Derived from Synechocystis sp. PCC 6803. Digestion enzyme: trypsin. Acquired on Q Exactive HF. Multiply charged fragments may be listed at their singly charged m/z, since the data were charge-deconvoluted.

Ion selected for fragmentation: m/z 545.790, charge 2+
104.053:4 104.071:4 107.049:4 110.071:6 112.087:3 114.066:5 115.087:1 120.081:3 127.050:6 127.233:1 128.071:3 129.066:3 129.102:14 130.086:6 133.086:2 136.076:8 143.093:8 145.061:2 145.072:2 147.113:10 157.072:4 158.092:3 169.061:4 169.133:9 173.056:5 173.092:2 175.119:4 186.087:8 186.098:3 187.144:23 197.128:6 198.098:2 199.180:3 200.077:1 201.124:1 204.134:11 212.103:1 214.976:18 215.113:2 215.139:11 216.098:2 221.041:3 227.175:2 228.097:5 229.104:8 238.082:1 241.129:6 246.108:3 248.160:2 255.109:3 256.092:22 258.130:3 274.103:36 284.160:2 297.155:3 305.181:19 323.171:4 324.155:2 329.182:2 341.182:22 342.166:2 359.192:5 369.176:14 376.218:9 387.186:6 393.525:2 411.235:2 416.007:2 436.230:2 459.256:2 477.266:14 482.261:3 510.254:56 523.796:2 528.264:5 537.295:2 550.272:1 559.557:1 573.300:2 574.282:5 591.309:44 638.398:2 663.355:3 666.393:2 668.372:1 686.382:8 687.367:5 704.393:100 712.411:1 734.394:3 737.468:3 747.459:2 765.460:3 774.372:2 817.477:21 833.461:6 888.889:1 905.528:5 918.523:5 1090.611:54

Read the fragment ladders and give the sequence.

Since the precursor at m/z 545.790 has charge 2+, its neutral mass is 1089.565 Da.

In the y series, reading runs from the C-terminus and begins at water plus a proton (19.018):
y1 147.113: +128.095 = K
y2 204.134: +57.021 = G
y3 305.181: +101.047 = T
y4 376.218: +71.037 = A
y5 477.266: +101.048 = T
y6 591.309: +114.043 = N
y7 704.393: +113.084 = L/I
y8 817.477: +113.084 = L/I
y9 918.523: +101.046 = T
Final y -> MH+: 172.05 = a gap that could be D + G

Beginning at a proton (1.007), read the b ions from the N-terminus:
b2 173.056: +172.049 = a gap that could be D + G
b3 274.103: +101.047 = T
b4 387.186: +113.083 = L/I

Combined: [172.049 Da]TLLNTATGK. These steps give only the mass of each gap. Any L could be I.

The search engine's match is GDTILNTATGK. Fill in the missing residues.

172.049: GD, 172.048 by calculation
Its calculated mass is 1089.567 Da, and the precursor gives 1089.565.

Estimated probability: 0.99
Peak assignments: 129.102 y1-H2O, 130.086 y1-NH3, 145.061 a2, 147.113 y1, 173.056 b2, 173.092 internal TA, 187.144 internal TI-CO, 197.128 internal TI-H2O, 199.180 internal IL-CO, 204.134 y2, 215.139 internal TI, 216.098 internal NT, 227.175 internal IL, 246.108 a3, 256.092 b3-H2O, 274.103 b3, 305.181 y3, 329.182 internal LNT, 359.192 y4-NH3, 369.176 b4-H2O, 376.218 y4, 387.186 b4, 459.256 y5-H2O, 477.266 y5, 482.261 b5-H2O, 573.300 y6-H2O, 574.282 y6-NH3, 591.309 y6, 686.382 y7-H2O, 687.367 y7-NH3, 704.393 y7, 817.477 y8, 918.523 y9